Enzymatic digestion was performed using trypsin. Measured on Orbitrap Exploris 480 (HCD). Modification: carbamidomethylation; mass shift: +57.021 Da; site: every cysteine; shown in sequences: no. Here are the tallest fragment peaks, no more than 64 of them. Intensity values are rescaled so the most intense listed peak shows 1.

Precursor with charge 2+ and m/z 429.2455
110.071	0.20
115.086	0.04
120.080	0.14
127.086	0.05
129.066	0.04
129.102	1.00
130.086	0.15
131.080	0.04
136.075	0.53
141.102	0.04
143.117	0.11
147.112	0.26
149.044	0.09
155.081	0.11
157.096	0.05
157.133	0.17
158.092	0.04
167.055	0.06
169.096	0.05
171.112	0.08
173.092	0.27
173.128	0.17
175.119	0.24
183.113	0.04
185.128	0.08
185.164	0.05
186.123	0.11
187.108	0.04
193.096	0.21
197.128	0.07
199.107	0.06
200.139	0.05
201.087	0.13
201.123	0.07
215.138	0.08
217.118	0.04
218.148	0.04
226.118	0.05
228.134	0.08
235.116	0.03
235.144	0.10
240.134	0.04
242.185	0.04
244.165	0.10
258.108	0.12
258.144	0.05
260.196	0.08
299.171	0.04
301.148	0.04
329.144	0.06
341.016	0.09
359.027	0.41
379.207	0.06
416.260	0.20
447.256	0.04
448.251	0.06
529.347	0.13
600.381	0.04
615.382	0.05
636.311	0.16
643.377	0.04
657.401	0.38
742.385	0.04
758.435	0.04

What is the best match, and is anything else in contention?
AEGAIGIAR (0.98)

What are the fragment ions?
y1 = 175.119, y4 = 416.260, y5 = 529.347, y6 = 600.381, y7 = 657.401, b2 = 201.087, b3 = 258.108, b4 = 329.144, y1-NH3 = 158.092, a2 = 173.092, a4 = 301.148, int. GAIG = 299.171

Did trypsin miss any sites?
None present.

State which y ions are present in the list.
y1, y4, y5, y6 and y7.

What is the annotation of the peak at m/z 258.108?
m/z 258.108 is due to b3, that is, the first 3 residues (AEG), charge 1+.

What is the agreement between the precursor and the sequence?
The mass error is -0.3 ppm, as the calculated m/z is 429.2456.